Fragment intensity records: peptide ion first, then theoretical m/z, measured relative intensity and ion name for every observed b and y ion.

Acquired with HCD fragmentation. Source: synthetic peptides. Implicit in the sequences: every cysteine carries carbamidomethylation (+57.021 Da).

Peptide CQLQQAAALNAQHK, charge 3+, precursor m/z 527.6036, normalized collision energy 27
-----
[147.1128,21.0] y_1
[284.1717,20.0] y_2
[289.0965,54.0] b_2
[299.1588,10.0] y_5^2+
[355.7008,23.0] y_6^2+
[391.2194,31.0] y_7^2+
[402.1806,27.0] b_3
[412.2303,8.0] y_3
[426.7379,26.0] y_8^2+
[462.2565,19.0] y_9^2+
[483.2674,26.0] y_4
[526.2858,30.0] y_10^2+
[530.2391,31.0] b_4
[590.3151,33.0] y_11^2+
[597.3104,100.0] y_5
[646.8571,91.0] y_12^2+
[658.2977,47.0] b_5
[710.3944,66.0] y_6
[710.8864,7.0] y_13^2+
[717.8489,5.0] b_13^2+
[729.3348,33.0] b_6
[781.4315,82.0] y_7
[800.3719,16.0] b_7
[852.4686,53.0] y_8
[871.4091,24.0] b_8
[923.5057,17.0] y_9
[1051.5643,7.0] y_10
-----

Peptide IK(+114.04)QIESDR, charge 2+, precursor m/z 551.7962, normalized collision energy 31
-----
[175.1190,12.0] y_1
[356.2292,8.0] b_2
[377.1779,10.0] y_3
[484.2878,12.0] b_3
[495.2542,32.0] y_7^2+
[506.2205,20.0] y_4
[619.3046,30.0] y_5
[747.3632,100.0] y_6
[989.5010,25.0] y_7
-----

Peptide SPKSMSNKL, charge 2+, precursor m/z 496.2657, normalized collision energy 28
-----
[132.1019,12.0] y_1
[185.0921,34.0] b_2
[260.1969,20.0] y_2
[313.1870,21.0] b_3
[374.2398,8.0] y_3
[400.2191,16.0] b_4
[404.2233,100.0] y_7^2+
[430.7184,40.0] b_8^2+
[452.7497,69.0] y_8^2+
[461.2718,13.0] y_4
[531.2595,18.0] b_5
[592.3123,18.0] y_5
[618.2916,24.0] b_6
[679.3444,61.0] y_6
[732.3345,68.0] b_7
[807.4393,42.0] y_7
[860.4294,17.0] b_8
-----

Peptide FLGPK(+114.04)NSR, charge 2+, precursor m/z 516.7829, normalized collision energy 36
-----
[175.1190,4.0] y_1
[261.1598,8.0] b_2
[262.1510,4.0] y_2
[318.1812,1.0] b_3
[358.1959,43.0] y_5^2+
[376.1939,11.0] y_3
[386.7067,24.0] y_6^2+
[443.2487,4.0] y_7^2+
[618.3318,10.0] y_4
[715.3846,22.0] y_5
[772.4060,100.0] y_6
[885.4901,8.0] y_7
-----

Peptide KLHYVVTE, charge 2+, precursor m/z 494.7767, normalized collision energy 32
-----
[148.0604,68.0] y_1
[242.1863,6.0] b_2
[249.1081,100.0] y_2
[271.6579,3.0] b_4^2+
[321.1921,19.0] b_5^2+
[348.1765,3.0] y_3
[370.7263,12.0] b_6^2+
[379.2452,18.0] b_3
[421.2502,7.0] b_7^2+
[542.3085,22.0] b_4
[641.3770,51.0] b_5
[740.4454,31.0] b_6
[841.4930,6.0] b_7
-----

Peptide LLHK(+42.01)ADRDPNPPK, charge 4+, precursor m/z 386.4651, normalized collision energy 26
-----
[147.1128,9.0] y_1
[171.1128,18.0] y_3^2+
[182.6208,1.0] b_3^2+
[227.1754,3.0] b_2
[244.1656,37.0] y_2
[276.6606,4.0] y_5^2+
[331.1822,27.0] b_8^3+
[341.2183,74.0] y_3
[364.2343,8.0] b_3
[393.8754,2.0] y_10^3+
[401.5474,13.0] b_10^3+
[412.2247,3.0] y_7^2+
[438.7561,2.0] b_7^2+
[439.5617,68.0] y_11^3+
[455.2613,3.0] y_4
[469.7382,6.0] y_8^2+
[477.2564,100.0] y_12^3+
[496.2696,61.0] b_8^2+
[505.2567,11.0] y_9^2+
[534.3398,3.0] b_4
[544.7960,20.0] b_9^2+
[552.3140,15.0] y_5
[590.3094,25.0] y_10^2+
[601.8174,25.0] b_10^2+
[658.8389,12.0] y_11^2+
[991.5320,4.0] b_8
-----

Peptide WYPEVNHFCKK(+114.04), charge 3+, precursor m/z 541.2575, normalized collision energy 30
-----
[350.1499,5.0] b_2
[389.2507,4.0] y_2
[417.2080,2.0] y_5^2+
[474.2294,2.0] y_6^2+
[523.7637,10.0] y_7^2+
[549.2814,8.0] y_3
[588.2849,9.0] y_8^2+
[636.8113,100.0] y_9^2+
[696.3497,9.0] y_4
[718.3430,12.0] y_10^2+
[833.4087,6.0] y_5
[947.4516,6.0] y_6
[1046.5200,5.0] y_7
[1175.5626,2.0] y_8
-----

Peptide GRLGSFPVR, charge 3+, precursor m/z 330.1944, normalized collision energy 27
-----
[175.1190,19.0] y_1
[186.1237,28.0] y_3^2+
[214.1299,3.0] b_2
[274.1874,18.0] y_2
[327.2139,1.0] b_3
[371.2401,100.0] y_3
[384.2354,6.0] b_4
[471.2674,34.0] b_5
[518.3085,3.0] y_4
[618.3358,6.0] b_6
-----

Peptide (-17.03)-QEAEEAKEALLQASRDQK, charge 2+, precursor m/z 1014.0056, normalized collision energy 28
-----
[241.0819,4.0] b_2
[275.1714,84.0] y_2
[312.1190,29.0] b_3
[390.1983,15.0] y_3
[441.1616,53.0] b_4
[546.2994,16.0] y_4
[570.2042,60.0] b_5
[629.8411,8.0] y_11^2+
[633.3315,44.0] y_5
[641.2413,36.0] b_6
[693.8886,44.0] y_12^2+
[704.3686,69.0] y_6
[729.4072,91.0] y_13^2+
[793.9285,58.0] y_14^2+
[819.4101,9.0] b_15^2+
[832.4272,88.0] y_7
[858.4498,11.0] y_15^2+
[876.9236,89.0] b_16^2+
[893.9683,39.0] y_16^2+
[898.3788,58.0] b_8
[940.9529,73.0] b_17^2+
[945.5112,100.0] y_8
[969.4160,47.0] b_9
[1058.5953,66.0] y_9
[1082.5000,26.0] b_10
[1129.6324,98.0] y_10
[1195.5841,21.0] b_11
[1258.6750,92.0] y_11
[1323.6427,17.0] b_12
[1386.7699,30.0] y_12
[1394.6798,9.0] b_13
[1457.8070,12.0] y_13
[1586.8496,6.0] y_14
[1752.8398,49.0] b_16
-----

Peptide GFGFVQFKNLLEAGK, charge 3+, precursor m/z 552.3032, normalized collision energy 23
-----
[205.0972,10.0] b_2
[262.1186,3.0] b_3
[275.1714,1.0] y_3
[404.2140,1.0] y_4
[517.2980,2.0] y_5
[574.3271,3.0] y_10^2+
[623.8613,11.0] y_11^2+
[697.3956,8.0] y_12^2+
[725.9062,100.0] y_13^2+
[744.4250,1.0] y_7
-----